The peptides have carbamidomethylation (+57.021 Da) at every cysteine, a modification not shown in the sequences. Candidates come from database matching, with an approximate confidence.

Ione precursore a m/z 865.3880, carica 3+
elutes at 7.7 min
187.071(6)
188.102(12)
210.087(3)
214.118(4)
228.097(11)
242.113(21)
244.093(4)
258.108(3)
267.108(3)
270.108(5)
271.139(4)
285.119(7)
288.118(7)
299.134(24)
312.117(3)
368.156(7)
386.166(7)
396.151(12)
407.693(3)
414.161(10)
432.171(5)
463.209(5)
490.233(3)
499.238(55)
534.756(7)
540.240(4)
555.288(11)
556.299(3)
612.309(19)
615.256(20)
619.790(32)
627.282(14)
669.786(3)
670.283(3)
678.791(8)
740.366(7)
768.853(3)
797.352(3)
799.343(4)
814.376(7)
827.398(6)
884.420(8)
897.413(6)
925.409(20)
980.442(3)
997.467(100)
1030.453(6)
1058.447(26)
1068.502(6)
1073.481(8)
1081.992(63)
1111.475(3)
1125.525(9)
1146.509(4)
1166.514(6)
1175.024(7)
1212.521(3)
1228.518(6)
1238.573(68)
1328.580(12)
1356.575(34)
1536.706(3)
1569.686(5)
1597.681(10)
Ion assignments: 555.29 (y5) | 612.31 (y6) | 740.37 (y7) | 827.40 (y8) | 884.42 (y9) | 997.47 (y10) | 499.24 (y10^2+) | 1068.50 (y11) | 534.76 (y11^2+) | 1125.53 (y12) | 1238.57 (y13) | 619.79 (y13^2+) | 1536.71 (y16) | 768.85 (y16^2+) | 1081.99 (y22^2+) | 1146.51 (y23^2+) | 1175.02 (y24^2+) | 432.17 (b5) | 1058.45 (b11) | 1228.52 (b13) | 1356.58 (b14) | 678.79 (b14^2+) | 1597.68 (b17) | 799.34 (b17^2+) | 271.14 (y2-17) | 980.44 (y10-17) | 490.23 (y10-18^2+) | 1073.48 (y22-17^2+) | 1166.51 (y24-17^2+) | 228.10 (b3-18) | 285.12 (b4-18) | 414.16 (b5-18) | 669.79 (b14-18^2+) | 670.28 (b14-17^2+) | 1030.45 (a11) | 1328.58 (a14) | 1569.69 (a17) | 187.07 (internal-GE) | 214.12 (internal-QP(+15.99)-28) | 242.11 (internal-QP(+15.99)) | 258.11 (internal-P(+15.99)GS) | 270.11 (internal-TGE-18) | 288.12 (internal-TGE) | 299.13 (internal-P(+15.99)GQ) | 386.17 (internal-P(+15.99)GSQ) | 540.24 (internal-P(+15.99)GQP(+15.99)GA) | 627.28 (internal-P(+15.99)GNRGE)
Top candidate: GSTGEP(+15.99)GNRGEP(+15.99)GQP(+15.99)GAP(+15.99)GSQGPP(+15.99)GP(+15.99)R
How sure: toss-up, 55%
Alternatives: GSTGEP(+15.99)GNRGEP(+15.99)GQP(+15.99)GAP(+15.99)GSQGP(+15.99)P(+15.99)GPR - long shot, 15%; something else - long shot, 30%
Neutral mass: 2593.142 Da

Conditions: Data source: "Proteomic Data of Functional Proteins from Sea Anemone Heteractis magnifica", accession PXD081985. Experimental condition: organism: Heteractis magnifica; material: tentacle tissue. Proteolytic enzyme: trypsin. Instrument: Q Exactive (fragmentation by HCD).